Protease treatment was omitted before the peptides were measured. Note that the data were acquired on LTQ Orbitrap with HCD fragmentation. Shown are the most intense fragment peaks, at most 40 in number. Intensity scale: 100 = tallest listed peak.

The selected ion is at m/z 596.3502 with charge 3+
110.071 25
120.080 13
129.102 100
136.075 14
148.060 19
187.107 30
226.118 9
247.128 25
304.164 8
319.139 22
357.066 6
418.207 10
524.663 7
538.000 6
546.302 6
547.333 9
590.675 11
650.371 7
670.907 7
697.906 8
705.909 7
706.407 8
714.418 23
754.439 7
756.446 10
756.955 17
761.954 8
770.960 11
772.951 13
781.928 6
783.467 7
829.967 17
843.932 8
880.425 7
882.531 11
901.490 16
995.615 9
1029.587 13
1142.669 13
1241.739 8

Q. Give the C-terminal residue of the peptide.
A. Glutamate, symbol E.

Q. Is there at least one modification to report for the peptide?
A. No, there is none to report.

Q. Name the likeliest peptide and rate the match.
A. KNGFVVLKGRPCKIVE
Conf.: firm, 99%

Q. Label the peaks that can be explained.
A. 120.080 [immonium F] | 148.060 [y1] | 226.118 [b2-NH3] | 247.128 [y2] | 304.164 [int. GFV] | 319.139 [int. NGF] | 418.207 [int. NGFV] | 546.302 [b5] | 590.675 [parent-NH3(3+)] | 650.371 [b12(2+)] | 670.907 [y12(2+)] | 705.909 [b13-NH3(2+)] | 706.407 [b13-NH3(2+) iso1] | 714.418 [b13(2+)] | 761.954 [b14-H2O(2+)] | 770.960 [b14(2+)] | 772.951 [y14(2+)] | 829.967 [y15(2+)] | 901.490 [y8] | 1029.587 [y9] | 1142.669 [y10] | 1241.739 [y11]

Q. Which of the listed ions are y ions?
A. y1, y2, y8, y9, y10, y11, y12, y14 and y15.

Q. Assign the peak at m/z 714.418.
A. The ion b13(2+) gives the peak at m/z 714.418; it corresponds to the first 13 residues (KNGFVVLKGRPCK), charge 2+.

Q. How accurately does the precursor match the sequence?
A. From the calculated m/z, 596.3502, an error of 0.0 ppm follows.